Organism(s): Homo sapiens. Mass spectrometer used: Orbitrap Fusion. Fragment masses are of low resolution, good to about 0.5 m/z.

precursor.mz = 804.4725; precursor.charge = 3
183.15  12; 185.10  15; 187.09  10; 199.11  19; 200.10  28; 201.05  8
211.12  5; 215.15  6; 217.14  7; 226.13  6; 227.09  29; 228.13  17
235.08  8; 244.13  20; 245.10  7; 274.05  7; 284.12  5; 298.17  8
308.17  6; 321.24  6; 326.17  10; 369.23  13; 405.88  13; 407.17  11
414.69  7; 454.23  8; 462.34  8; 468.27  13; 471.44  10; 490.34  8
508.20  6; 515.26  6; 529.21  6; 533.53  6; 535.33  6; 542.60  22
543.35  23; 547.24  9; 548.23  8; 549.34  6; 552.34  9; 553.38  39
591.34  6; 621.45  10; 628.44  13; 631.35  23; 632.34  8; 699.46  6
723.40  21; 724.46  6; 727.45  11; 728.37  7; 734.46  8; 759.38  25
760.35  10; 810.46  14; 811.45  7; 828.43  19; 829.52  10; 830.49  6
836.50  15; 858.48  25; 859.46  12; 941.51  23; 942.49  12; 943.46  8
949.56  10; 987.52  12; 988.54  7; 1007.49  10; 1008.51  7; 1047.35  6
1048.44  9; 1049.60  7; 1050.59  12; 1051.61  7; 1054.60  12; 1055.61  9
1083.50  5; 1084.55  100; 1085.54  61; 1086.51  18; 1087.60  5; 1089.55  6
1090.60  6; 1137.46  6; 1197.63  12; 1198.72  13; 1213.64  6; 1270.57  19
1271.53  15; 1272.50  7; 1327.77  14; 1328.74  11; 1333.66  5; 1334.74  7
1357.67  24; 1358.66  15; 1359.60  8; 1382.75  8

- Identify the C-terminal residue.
  R, arginine.

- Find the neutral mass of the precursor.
  The calculation (m/z − 1.00728) × 3 returns 2410.396 Da.

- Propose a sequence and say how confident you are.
  K[Label:13C(6)15N(2)]LAPPLVTLLSGEPEVQYVALR[Label:13C(6)15N(4)]
Posterior probability: 99%

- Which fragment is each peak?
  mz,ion
185.10,y(1)
298.17,y(2)
369.23,y(3)
468.27,y(4)
631.35,y(5)
759.38,y(6)
858.48,y(7)
987.52,y(8)
1084.55,y(9)
1213.64,y(10)
1270.57,y(11)
1357.67,y(12)
321.24,b(3)
515.26,b(5)
628.44,b(6)
727.45,b(7)
828.43,b(8)
414.69,b(8) 2+
941.51,b(9)
471.44,b(9) 2+
1054.60,b(10)
1198.72,b(12)
1327.77,b(13)
810.46,b(8)-H2O
699.46,a(7)
632.34,y(5) iso1
760.35,y(6) iso1
829.52,b(8) iso1
859.46,y(7) iso1
942.49,b(9) iso1
1055.61,b(10) iso1
1085.54,y(9) iso1
1271.53,y(11) iso1
1328.74,b(13) iso1
1358.66,y(12) iso1

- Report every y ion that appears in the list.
  y1, y2, y3, y4, y5, y6, y7, y8, y9, y10, y11 and y12.

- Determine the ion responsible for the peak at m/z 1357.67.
  It is y(12) at m/z 1357.67: the last 12 residues (SGEPEVQYVALR), charge 1+.